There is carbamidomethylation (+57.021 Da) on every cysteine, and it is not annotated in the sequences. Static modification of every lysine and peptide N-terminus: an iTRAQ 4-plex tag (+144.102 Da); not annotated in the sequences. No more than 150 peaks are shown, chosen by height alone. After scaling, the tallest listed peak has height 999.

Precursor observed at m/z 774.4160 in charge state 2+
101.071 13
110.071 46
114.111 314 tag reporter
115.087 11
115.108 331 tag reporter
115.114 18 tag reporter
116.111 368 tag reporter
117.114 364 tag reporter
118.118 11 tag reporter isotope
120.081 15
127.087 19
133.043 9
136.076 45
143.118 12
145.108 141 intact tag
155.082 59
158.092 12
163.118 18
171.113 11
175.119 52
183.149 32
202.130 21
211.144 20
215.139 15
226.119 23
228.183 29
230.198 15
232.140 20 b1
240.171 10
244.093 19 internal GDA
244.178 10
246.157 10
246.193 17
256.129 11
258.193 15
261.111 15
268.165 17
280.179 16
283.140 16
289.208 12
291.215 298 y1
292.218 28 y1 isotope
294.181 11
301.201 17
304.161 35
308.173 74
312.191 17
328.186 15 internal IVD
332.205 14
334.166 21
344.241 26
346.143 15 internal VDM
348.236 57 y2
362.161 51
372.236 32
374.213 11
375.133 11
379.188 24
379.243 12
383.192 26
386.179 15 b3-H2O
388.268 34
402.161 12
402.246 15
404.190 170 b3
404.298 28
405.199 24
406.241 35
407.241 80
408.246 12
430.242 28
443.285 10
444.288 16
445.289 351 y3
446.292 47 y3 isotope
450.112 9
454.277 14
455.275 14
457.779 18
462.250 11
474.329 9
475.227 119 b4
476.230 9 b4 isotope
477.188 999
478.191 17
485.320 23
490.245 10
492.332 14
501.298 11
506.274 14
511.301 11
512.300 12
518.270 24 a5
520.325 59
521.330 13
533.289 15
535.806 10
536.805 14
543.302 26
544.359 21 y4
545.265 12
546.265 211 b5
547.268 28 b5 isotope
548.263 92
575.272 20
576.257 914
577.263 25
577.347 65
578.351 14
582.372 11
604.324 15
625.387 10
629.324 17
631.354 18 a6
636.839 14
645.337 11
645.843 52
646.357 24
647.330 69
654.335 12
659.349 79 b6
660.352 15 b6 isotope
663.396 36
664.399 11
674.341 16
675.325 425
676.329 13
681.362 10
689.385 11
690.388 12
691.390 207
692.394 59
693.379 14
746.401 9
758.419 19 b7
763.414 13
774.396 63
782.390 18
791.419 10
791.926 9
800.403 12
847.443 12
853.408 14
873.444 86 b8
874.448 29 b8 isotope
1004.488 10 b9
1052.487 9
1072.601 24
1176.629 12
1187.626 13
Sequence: SGDAAIVDMVPGK
Reliability: near certain
Elemental formula: C61[13C]6H114N16[15N]2O21S | Explained intensity: 39% | Protein: Elongation factor 1-alpha 1 (Eef1a1, P10126) | Residues: 396-408 | Species: Mus musculus | Neutral mass: 1546.817 Da

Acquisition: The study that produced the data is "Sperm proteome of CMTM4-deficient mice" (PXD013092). Species of origin: Mus musculus. Recorded for this sample: material: sperm; itraq mix: Cmtm4 knockout and wild type. The digestion used trypsin. Instrument: Q Exactive.